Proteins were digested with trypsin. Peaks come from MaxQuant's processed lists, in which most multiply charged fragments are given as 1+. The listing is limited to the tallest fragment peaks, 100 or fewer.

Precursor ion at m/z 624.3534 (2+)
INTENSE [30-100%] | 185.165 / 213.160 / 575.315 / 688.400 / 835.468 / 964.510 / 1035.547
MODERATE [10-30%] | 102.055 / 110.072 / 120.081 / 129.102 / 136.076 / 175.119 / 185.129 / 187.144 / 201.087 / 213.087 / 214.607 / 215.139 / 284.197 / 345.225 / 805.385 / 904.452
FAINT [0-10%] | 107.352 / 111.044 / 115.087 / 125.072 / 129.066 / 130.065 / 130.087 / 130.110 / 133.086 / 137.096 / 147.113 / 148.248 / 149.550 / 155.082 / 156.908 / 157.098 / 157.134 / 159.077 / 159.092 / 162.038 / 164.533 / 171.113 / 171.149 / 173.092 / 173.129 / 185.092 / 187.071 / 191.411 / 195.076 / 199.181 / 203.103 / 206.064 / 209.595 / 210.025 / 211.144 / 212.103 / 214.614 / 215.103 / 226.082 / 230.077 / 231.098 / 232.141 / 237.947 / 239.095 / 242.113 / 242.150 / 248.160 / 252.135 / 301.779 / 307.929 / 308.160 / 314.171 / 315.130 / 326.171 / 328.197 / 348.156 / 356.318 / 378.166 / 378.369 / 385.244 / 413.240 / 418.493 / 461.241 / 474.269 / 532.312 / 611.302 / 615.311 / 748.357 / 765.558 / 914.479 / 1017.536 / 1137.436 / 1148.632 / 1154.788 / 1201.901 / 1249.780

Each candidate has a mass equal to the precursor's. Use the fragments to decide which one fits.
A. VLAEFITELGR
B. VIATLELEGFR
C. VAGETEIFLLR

Answer: A, VLAEFITELGR.

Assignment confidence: 99%
Peak labels:
Imm-E: 102.055
Imm-F: 120.081
int. LA-CO: 157.134
int. LG: 171.113
int. AE-CO: 173.092
y1: 175.119
int. LA: 185.129
a2: 185.165
int. IT-CO: 187.144
int. AE: 201.087
int. TE-CO: 203.103
int. TE-H2O: 213.087
b2: 213.160
int. IT: 215.139
int. TE: 231.098
y2: 232.141
b3: 284.197
int. LAE: 314.171
y3-NH3: 328.197
y3: 345.225
int. AEF: 348.156
a4: 385.244
b4: 413.240
int. LAEF: 461.241
y4: 474.269
y5: 575.315
y6: 688.400
y7: 835.468
y8: 964.510
y9-H2O: 1017.536
y9: 1035.547
y10: 1148.632